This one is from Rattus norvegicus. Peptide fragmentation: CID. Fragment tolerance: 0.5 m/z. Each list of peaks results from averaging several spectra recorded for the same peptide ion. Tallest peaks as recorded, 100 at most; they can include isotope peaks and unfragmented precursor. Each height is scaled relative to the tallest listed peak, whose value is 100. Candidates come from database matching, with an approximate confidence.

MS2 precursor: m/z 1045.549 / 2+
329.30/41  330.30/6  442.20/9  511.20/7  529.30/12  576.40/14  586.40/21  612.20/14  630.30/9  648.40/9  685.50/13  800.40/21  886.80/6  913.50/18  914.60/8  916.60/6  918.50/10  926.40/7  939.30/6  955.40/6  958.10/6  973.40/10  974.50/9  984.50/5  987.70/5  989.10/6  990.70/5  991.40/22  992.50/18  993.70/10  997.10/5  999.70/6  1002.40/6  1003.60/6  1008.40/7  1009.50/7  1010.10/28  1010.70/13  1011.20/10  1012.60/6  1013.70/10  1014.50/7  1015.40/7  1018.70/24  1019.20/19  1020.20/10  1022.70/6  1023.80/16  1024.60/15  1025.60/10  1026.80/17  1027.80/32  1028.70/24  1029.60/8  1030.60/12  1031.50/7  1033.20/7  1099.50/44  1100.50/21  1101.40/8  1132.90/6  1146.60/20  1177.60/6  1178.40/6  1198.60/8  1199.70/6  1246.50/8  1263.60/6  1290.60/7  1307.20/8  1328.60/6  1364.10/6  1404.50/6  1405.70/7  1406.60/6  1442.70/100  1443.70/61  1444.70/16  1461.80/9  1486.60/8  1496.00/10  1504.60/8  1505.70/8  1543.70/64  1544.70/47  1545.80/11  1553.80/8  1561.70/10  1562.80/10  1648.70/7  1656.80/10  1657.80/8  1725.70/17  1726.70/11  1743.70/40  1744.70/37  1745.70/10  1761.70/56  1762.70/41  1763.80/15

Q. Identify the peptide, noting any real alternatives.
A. SSTSAITPFVWLDVGSIPGR, high, 99%

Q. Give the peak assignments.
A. y13 1442.70; y14 1543.70; y13 13C 1443.70; b17 1761.70; y14 13C 1544.70; y10 1099.50; y3 329.30; b17 13C 1762.70; b17-H2O 1743.70; b17-H2O 13C 1744.70; b10 991.40; y8 800.40; y10 13C 1100.50; y6 586.40; y9 913.50; y7 685.50; y5 529.30; b15 1561.70; y15 1656.80; b15 13C 1562.80; b10-H2O 973.40; b7 648.40; b7-H2O 630.30; y4 442.20; y11 1198.60; y9 13C 914.60; y15 13C 1657.80; b14 1504.60; b14 13C 1505.70; b14-H2O 1486.60; b12 1290.60; y5-H2O 511.20; b16 1648.70; b13 1405.70; b13 13C 1406.60; b11 1177.60; y12-NH3 1328.60; y11 13C 1199.70